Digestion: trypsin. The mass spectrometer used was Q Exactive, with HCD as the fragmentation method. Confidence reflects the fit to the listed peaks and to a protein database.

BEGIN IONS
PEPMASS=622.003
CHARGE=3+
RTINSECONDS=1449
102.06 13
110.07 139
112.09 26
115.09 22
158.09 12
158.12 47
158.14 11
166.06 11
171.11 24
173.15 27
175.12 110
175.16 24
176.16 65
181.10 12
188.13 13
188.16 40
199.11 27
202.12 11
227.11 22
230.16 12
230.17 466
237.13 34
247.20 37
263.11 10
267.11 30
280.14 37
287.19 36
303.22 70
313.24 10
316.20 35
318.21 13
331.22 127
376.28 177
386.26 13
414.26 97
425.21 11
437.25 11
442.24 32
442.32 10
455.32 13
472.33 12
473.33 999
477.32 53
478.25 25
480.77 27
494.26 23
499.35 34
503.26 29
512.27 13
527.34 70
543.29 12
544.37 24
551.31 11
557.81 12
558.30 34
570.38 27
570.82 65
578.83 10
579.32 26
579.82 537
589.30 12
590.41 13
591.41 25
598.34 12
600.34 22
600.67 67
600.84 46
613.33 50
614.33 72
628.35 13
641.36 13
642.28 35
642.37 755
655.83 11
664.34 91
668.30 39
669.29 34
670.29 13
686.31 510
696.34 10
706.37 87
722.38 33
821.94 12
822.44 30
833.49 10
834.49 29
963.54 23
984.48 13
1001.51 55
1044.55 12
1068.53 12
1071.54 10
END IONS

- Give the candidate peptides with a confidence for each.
  [+229.1629]-TM[+15.9949]IDPTSREDPK[+229.1629]
Certainty: almost certain, 99%

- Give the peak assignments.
  - y1, 376.28
- y2, 473.33
- y5^2+, 437.25
- y6^2+, 480.77
- y8^2+, 579.82
- b1, 331.22
- b2, 478.25
- b4, 706.37
- b10^2+, 696.34
- y2-18, 455.32
- y7-17, 1044.55
- y8-18^2+, 570.82
- b2-64, 414.26
- b3-64, 527.34
- b4-64, 642.37
- a1, 303.22
- precursor-64^3+, 600.67
- int(PTSR), 442.24
- int(PTSRED), 686.31
- immonium E, 102.06
- immonium R-17, 112.09
- whole tag, 230.17

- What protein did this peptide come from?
  Beta-parvin (Parvb, Q9ES46), residues 75 to 86.

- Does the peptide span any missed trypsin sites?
  Cleavage did not occur after R8; the total is 1.

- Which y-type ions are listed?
  y1, y2, y5, y6 and y8.

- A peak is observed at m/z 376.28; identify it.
  The peak at m/z 376.28 is assigned to y1, which represents the last residue (K), charge 1+.